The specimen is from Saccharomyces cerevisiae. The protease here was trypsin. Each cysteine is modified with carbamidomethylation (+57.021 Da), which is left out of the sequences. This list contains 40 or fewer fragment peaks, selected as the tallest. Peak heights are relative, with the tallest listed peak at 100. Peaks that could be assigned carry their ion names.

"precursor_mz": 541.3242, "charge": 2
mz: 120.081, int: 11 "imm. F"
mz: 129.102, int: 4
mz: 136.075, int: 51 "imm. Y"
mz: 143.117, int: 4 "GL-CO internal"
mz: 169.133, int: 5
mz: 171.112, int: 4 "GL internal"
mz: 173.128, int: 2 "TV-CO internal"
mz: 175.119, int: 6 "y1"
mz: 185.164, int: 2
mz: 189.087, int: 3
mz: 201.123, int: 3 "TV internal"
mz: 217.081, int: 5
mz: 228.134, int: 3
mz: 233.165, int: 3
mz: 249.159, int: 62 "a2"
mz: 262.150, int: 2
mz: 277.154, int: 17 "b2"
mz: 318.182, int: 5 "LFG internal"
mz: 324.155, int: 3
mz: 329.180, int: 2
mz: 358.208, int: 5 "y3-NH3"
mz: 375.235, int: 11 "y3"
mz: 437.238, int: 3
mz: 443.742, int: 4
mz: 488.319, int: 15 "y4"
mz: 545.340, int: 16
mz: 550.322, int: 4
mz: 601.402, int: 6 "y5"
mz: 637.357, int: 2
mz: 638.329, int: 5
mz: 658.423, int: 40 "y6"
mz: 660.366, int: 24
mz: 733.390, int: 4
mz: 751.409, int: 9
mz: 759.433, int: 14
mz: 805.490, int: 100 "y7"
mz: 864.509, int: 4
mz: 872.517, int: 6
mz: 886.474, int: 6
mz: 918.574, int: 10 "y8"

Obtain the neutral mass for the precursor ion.
With 1.00728 as the proton mass, (m/z − 1.00728) × 2 = 1080.634 Da.

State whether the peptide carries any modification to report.
No reportable modification.

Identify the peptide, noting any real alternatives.
YLFGLLTVR - 0.99